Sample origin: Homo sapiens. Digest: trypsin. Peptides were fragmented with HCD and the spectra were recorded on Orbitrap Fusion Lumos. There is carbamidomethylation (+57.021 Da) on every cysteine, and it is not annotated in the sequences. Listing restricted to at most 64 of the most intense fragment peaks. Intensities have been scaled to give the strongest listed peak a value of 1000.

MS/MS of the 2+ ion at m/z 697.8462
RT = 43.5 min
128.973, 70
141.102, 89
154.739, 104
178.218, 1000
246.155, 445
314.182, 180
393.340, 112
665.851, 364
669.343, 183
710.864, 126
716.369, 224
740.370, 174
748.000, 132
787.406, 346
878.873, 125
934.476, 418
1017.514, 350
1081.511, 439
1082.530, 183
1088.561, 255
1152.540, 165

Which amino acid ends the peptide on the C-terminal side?
R, arginine.

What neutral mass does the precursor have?
Neutral mass = 2 × (m/z − 1.00728) = 1393.678 Da.

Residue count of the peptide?
It has 11 residues.

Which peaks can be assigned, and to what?
246.155 (y2) | 716.369 (y6) | 787.406 (y7) | 934.476 (y8) | 1081.511 (y9) | 1152.540 (y10) | 314.182 (b2) | 1017.514 (y9-64) | 665.851 (parent-64(2+))

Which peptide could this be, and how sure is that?
K(gg)AM(ox)FANQLDAR
How sure: very high, 99%

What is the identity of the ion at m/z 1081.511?
m/z 1081.511 represents y9, namely the last 9 residues (MFANQLDAR), charge 1+.

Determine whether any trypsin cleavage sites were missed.
Zero missed sites.